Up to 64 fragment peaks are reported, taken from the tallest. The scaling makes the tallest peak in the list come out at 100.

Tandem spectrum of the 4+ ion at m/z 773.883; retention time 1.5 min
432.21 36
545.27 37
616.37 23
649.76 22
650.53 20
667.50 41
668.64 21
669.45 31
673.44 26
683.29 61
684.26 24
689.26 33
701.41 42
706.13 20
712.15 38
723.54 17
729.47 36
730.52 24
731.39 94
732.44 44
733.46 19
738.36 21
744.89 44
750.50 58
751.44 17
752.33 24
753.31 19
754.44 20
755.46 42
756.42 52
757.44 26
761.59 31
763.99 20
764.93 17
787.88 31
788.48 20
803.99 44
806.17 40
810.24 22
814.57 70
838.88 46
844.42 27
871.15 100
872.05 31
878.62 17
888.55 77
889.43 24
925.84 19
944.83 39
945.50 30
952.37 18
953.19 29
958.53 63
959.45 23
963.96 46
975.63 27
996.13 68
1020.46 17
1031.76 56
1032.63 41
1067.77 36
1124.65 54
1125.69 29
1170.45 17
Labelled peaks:
m/z 616.37: y6
m/z 731.39: y7
m/z 844.42: y8
m/z 958.53: y9
m/z 750.50: y14++
m/z 814.57: y15++
m/z 871.15: y16++
m/z 952.37: y17++
m/z 996.13: y18++
m/z 1031.76: y19++
m/z 803.99: y22+++
m/z 683.29: b7
m/z 878.62: b16++
m/z 975.63: b18++
m/z 1067.77: b20++
m/z 1124.65: b21++
m/z 752.33: b8-H2O
m/z 1170.45: b12-H2O
m/z 684.26: b7 13C
m/z 732.44: y7 13C
m/z 959.45: y9 13C
Matches:
- LADPNTASPYASYLQYGHIANIDDIIAGK as its M+1 isotope, 0.85
Modifications: none; Calculated mass: 3090.5298 Da; Share of listed intensity explained: 42%; Backbone bonds with an ion: 13 of 28; Residues the ladder does not order: L1-A7, S8-Y10, G17-H18, I19-A20, D24-K29

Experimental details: The protease used was trypsin. Analysis was carried out on LTQ Orbitrap Velos. Fragment tolerance: 0.5 m/z.